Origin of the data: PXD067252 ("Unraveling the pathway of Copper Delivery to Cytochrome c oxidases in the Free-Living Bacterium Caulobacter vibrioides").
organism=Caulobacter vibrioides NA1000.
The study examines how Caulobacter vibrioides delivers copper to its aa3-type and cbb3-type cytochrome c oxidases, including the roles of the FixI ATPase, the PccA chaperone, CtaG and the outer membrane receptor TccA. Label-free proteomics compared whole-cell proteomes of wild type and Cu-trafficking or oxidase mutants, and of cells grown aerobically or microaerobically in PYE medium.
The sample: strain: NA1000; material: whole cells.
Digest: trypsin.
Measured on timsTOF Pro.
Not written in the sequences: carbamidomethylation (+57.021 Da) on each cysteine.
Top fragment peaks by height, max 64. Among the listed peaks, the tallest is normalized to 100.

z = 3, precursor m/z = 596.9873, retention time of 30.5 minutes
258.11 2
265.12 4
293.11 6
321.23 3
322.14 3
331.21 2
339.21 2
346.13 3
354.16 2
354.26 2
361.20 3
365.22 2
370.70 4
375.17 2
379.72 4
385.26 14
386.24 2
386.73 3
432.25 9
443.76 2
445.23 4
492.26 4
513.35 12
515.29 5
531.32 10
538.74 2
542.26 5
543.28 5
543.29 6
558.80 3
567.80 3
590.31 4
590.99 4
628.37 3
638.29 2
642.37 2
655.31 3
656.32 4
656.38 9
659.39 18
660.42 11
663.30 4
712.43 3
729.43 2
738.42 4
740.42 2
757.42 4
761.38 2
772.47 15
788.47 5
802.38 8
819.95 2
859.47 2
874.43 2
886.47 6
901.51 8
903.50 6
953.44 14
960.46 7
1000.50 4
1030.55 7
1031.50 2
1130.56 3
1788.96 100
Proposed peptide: RLSGELTEDQFKPLR
Confidence: good
Modifications: none
Molecular formula: C78H129N23O25
Calculated monoisotopic mass: 1787.9530 Da
Explained intensity: 47%
Bond coverage: 8 of 14
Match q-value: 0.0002
From protein: Sulfite reductase, beta subunit (cysI, A0A0H3C5T3)
Location: 26-40
Assigned peaks:
339.21: b3-H2O
346.13: internal TED
370.70: b7-NH3^2+
385.26: y3
513.35: y4
515.29: a5
543.29: b5
590.99: precursor-H2O^3+
656.38: b6
660.42: y5
757.42: b7
788.47: y6
886.47: b8
903.50: y7
1788.96: precursor
Probable second peptide in the scan: YEELQVTVGR, 2+, precursor 597.31. Ions: b2 293.11, y6 659.39, b5 663.30, y7 772.47, y8 901.51